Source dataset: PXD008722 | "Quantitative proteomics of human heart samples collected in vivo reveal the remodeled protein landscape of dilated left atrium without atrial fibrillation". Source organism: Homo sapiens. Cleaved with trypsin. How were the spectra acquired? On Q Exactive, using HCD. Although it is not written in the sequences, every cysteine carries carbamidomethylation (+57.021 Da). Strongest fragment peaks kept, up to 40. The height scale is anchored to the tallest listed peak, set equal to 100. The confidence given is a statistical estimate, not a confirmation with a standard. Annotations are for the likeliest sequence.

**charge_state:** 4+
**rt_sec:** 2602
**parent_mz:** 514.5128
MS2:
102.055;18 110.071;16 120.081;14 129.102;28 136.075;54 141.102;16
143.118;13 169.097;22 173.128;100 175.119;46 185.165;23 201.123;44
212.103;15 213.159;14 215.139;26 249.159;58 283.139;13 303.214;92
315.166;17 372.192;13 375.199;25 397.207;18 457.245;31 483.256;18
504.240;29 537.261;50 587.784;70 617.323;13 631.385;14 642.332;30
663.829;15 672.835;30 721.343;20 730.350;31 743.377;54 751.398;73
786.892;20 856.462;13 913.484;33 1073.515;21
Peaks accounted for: y1 +R at 175.12, y2 +K at 303.21, y5 +SHD at 642.33, y6 +T at 743.38, y6++ at 372.19, y7 +L at 856.46, y8 +G at 913.48, y8++ at 457.25, y9 +C at 1073.52, y9++ at 537.26, y10++ +T at 587.78, y12++ +GL at 672.84, y13++ +D at 730.35, y14++ +L at 786.89, b2 +SL at 201.12, b3 +N at 315.17, b5 +PA at 483.26, y12-H2O++ at 663.83, y13-H2O++ at 721.34, a2 at 173.13, internal PA-CO at 141.10, internal PA at 169.10, internal NP at 212.10, internal LT at 215.14, internal NPA at 283.14, internal PALD at 397.21, imm H at 110.07
Candidate: SLNPALDGLTCGLTSHDKR - 99%
Mods: only the fixed ones
Formula: C85H143N27O30S
Monoisotopic mass: 2054.0215 Da
Explained intensity: 70%
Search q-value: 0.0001
Protein: WD repeat-containing protein 47 (WDR47, O94967)
Location: 312-330
Species: Homo sapiens
Measured neutral mass: 2054.022 Da
Residues whose order the peaks leave open: S1-L2, P4-A5, G8-L9, S15-D17